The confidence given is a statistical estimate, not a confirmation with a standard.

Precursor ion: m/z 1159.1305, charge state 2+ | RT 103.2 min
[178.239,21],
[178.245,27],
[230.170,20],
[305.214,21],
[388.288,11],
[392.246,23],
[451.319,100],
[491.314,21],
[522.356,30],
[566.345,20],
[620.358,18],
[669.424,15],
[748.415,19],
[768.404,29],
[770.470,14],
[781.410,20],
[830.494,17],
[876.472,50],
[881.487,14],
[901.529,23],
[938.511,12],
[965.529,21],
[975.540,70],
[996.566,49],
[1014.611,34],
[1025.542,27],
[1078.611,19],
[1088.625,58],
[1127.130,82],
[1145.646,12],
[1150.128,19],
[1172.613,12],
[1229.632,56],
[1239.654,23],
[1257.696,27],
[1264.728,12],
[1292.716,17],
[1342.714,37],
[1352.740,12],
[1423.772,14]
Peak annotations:
* 305.214 = cleaved tag
* 392.246 = b1
* 451.319 = y1
* 491.314 = b2
* 566.345 = y2
* 620.358 = b3
* 748.415 = b4
* 768.404 = y4
* 876.472 = b5
* 881.487 = y5
* 938.511 = y6
* 975.540 = b6
* 1025.542 = y7
* 1088.625 = b7
* 1145.646 = b8
* 1150.128 = precursor-H2O(2+)
* 1172.613 = y8
* 1229.632 = y9
* 1264.728 = a9
* 1292.716 = b9
* 1342.714 = y10
* 1423.772 = y11-H2O
Likeliest peptide: [+304.2071]-SVEQQVIGFSGLSDDK[+304.2071]
Confidence: secure, 99%
PTMs: a TMTpro tag on the N-terminus and a TMTpro tag on K16; Molecular formula: C89[13C]14H167N21[15N]4O34; Bonds covered: 14 of 15; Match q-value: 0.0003; Observed mass: 2316.246 Da

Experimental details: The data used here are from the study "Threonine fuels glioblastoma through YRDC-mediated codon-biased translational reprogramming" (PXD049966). Sample origin: Homo sapiens. The sample: strain: GSC456; material: glioblastoma stem cells; health: glioblastoma; fraction: 04. The peptides come from proteins digested with trypsin. Measured on Orbitrap Fusion Lumos (HCD).